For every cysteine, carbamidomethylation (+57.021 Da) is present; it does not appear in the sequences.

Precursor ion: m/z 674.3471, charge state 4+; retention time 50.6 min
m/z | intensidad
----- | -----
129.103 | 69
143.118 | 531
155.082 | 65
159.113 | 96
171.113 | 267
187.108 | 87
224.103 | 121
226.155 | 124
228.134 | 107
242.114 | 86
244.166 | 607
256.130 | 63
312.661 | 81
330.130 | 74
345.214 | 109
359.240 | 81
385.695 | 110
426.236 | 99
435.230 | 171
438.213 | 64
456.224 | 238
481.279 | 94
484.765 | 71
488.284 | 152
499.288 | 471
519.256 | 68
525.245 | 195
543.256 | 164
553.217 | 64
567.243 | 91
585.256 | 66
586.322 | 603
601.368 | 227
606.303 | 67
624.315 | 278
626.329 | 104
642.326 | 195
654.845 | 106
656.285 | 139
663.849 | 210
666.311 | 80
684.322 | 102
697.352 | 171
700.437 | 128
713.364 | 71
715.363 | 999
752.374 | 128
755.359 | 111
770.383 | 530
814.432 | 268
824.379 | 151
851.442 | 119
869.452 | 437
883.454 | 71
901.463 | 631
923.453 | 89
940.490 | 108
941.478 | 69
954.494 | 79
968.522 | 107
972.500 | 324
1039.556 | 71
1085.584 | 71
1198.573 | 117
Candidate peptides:
* AVPTWASVQVVDDPGSLASVESPGTPK (very high)
Mods: none
Intensity explained: 65%
From protein: Mitotic interactor and substrate of PLK1 (MISP, Q8IVT2)
Location: 263-289
Protein's organism: Homo sapiens
Measured neutral mass: 2693.359 Da
Stretches of unproven order: A1-V2, P3-A6, V8-Q9, V11-D13, P14-S16, P23-G24, P26-K27
Peak annotations:
715.363	y7
901.463	y9
244.166	y2
586.322	y6
143.118	a2
499.288	y5
972.500	y10
814.432	y8
171.113	b2
456.224	PTWA internal
663.849	y14^2+
642.326	PTWASV internal
697.352	y7-18
543.256	PTWAS internal
226.155	y2-18
224.103	PGS-18 internal
345.214	y3
940.490	b9
228.134	VQ internal
654.845	y14-18^2+
626.329	b6
426.236	PGSLA internal
159.113	SV-28 internal
481.279	y5-18
187.108	SV internal
242.114	PGS internal
954.494	y10-18
330.130	VDD internal
883.454	y9-18
1085.584	y11
1039.556	b10
713.364	b7
129.103	y1-18
155.082	PG internal
256.130	PGT internal

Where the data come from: Organism: Homo sapiens. The digestion used trypsin. These are HCD spectra.